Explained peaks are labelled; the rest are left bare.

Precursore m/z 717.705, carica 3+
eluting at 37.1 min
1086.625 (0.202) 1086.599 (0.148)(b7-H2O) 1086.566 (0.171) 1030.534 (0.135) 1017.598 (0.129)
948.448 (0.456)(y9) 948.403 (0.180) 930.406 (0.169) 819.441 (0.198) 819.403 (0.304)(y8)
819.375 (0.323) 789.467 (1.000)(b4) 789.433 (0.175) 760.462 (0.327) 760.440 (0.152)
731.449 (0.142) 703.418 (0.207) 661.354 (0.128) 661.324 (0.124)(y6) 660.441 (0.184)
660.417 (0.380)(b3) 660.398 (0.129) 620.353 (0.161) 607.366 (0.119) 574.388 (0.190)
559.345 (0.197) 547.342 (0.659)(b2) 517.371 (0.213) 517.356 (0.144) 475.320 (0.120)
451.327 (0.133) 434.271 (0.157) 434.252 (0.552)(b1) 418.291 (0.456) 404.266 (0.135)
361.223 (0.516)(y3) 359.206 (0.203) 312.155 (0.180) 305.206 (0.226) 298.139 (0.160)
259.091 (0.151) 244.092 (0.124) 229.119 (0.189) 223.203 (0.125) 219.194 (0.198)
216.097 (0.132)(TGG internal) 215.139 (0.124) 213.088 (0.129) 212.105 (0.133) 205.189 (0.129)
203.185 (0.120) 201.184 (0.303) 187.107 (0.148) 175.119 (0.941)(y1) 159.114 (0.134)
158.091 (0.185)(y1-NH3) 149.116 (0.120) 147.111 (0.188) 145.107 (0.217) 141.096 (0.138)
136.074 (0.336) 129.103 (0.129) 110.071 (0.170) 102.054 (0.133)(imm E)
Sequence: (+304.21)-ELLELDSVETGGQDSVR, 99%
Modifications: an iTRAQ 8-plex tag on the N-terminus
Molecular formula: C83[13C]7H151N24[15N]O35
Calculated mass: 2150.1010 Da
Matched intensity: 38%
Protein match: BAG domain-containing protein (BAG4, A0ABI7YFZ6)
Location: 383-399
Order not fixed by the main ion series: L5-V8, T10-G11, G12-D14, S15-V16

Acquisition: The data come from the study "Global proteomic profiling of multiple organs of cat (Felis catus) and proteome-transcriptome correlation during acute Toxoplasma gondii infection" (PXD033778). Origin (species): Felis catus. Sample conditions: time: 7 days post-infection. Enzyme: trypsin. The mass spectrometer was TripleTOF 5600.